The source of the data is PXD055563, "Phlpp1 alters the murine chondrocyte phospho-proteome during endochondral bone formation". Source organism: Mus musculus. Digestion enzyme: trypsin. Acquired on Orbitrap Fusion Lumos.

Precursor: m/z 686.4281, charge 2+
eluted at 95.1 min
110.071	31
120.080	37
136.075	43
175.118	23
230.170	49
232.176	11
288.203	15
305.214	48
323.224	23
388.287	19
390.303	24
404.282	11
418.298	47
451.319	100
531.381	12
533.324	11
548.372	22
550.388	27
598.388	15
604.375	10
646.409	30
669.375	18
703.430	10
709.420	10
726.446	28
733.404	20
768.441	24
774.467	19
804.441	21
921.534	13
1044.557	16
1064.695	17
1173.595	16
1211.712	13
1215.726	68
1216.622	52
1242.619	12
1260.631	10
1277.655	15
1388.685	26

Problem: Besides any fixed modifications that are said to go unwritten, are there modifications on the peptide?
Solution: Yes, it has a TMTpro tag on the N-terminus and a TMTpro tag on K7.

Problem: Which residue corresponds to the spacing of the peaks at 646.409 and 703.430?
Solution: The residue mass of glycine (G) is 57.021, which matches the gap of 57.021.

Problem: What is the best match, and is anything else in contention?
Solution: [+304.2071]-LLDGAFK[+304.2071] (confidence 99%)

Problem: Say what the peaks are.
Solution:
120.080: F immonium
305.214: whole tag
390.303: a1
418.298: b1
451.319: y1
531.381: b2
598.388: y2
646.409: b3
703.430: b4
709.420: y4-NH3
726.446: y4
774.467: b5
921.534: b6